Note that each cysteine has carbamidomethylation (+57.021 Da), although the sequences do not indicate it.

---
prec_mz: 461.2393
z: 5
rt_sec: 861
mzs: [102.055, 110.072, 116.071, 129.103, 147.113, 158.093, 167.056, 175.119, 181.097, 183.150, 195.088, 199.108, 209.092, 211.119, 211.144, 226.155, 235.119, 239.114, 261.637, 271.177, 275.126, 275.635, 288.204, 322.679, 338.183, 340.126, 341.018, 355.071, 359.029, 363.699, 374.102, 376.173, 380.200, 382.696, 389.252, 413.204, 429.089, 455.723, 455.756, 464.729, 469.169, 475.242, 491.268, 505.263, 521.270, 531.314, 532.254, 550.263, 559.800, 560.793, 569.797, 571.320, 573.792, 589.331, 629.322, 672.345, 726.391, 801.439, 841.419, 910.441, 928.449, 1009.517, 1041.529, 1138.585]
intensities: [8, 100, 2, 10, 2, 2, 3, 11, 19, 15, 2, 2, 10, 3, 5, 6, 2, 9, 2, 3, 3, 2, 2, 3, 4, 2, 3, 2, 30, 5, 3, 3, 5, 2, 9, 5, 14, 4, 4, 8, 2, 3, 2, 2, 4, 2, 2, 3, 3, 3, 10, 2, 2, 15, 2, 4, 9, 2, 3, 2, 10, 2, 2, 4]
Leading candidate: EPPKTHVTHHPLSDHEATLR
Posterior probability: 70%
Other possibilities: EPPKTHVTHHPISDHEATLR (confidence 25%)
I/L variants: identical fragment masses.
Precursor neutral mass: 2301.160 Da
Ions assigned (first sequence):
ion	m/z
a1	102.055
H immonium	110.072
y1-NH3	158.093
y1	175.119
PL-CO internal	183.150
a2	199.108
b2-H2O	209.092
TH-CO internal	211.119
PL internal	211.144
PK internal	226.155
HP internal	235.119
TH internal	239.114
y2-NH3	271.177
HH internal	275.126
y2	288.204
THV internal	338.183
SDH internal	340.126
y6(2+)	363.699
THH internal	376.173
y10(3+)	380.200
y3	389.252
PLSD internal	413.204
y8-H2O(2+)	455.723
y8(2+)	464.729
SDHE internal	469.169
HVTH internal	475.242
y9(2+)	521.270
PLSDH internal	550.263
y10-H2O(2+)	560.793
y10(2+)	569.797
y5-H2O	571.320
b10-H2O(2+)	573.792
y5	589.331
y11-H2O(2+)	629.322
b6-H2O	672.345
y6	726.391
y7	841.419
y8-H2O	910.441
y8	928.449
b9-H2O	1009.517
y9	1041.529
y10	1138.585

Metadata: Species of origin: Homo sapiens. The experiment used HCD for fragmentation.